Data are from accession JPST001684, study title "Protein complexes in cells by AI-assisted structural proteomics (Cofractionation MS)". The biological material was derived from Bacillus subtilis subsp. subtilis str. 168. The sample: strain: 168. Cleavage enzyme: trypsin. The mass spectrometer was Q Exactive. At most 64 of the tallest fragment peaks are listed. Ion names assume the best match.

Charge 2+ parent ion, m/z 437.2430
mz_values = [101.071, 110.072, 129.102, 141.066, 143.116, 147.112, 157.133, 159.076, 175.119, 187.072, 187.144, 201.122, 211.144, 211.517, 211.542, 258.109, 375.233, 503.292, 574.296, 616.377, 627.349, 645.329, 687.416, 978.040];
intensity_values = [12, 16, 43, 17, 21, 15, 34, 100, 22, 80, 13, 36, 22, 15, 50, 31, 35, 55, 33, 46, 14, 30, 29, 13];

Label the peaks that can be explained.
immonium Q (101.071), a2 (159.076), y1 (175.119), b2 (187.072), int IS (201.122), b3 (258.109), y3 (375.233), y4 (503.292), y5 (616.377), y6 (687.416)

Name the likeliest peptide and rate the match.
DAALQISR (very high, 99%)

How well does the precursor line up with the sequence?
From the calculated m/z, 437.2431, an error of -0.2 ppm follows.

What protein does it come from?
HTH-type transcriptional regulator KipR (kipR, P42968), residues 238 to 245.

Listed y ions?
y1, y3, y4, y5 and y6.